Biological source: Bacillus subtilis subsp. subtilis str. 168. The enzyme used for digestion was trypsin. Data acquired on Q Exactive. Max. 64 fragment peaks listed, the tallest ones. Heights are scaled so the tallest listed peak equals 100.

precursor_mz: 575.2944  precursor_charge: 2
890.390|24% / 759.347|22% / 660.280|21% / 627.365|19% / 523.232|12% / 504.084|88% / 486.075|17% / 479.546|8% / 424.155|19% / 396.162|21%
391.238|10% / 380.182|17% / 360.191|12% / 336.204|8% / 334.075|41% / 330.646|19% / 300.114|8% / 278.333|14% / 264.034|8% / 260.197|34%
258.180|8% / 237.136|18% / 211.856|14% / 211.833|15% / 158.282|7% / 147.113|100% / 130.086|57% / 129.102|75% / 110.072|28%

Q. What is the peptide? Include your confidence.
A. GDNHVHVMIK (near certain)

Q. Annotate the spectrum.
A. 147.113 = y1, 129.102 = y1-H2O, 130.086 = y1-NH3, 260.197 = y2, 110.072 = imm(H), 890.390 = b8, 759.347 = b7, 660.280 = b6, 396.162 = a4, 424.155 = b4, 330.646 = b6(2+), 627.365 = y5, 237.136 = internal HV, 380.182 = b7(2+), 523.232 = b5, 391.238 = y3, 336.204 = internal VHV

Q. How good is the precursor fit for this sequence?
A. Calculated m/z 575.2953 implies an error of -1.6 ppm.

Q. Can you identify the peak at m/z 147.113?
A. The peak at m/z 147.113 is assigned to y1, which represents the last residue (K), charge 1+.

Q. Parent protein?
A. UPF0111 protein YkaA (ykaA, O34454), residues 52 to 61.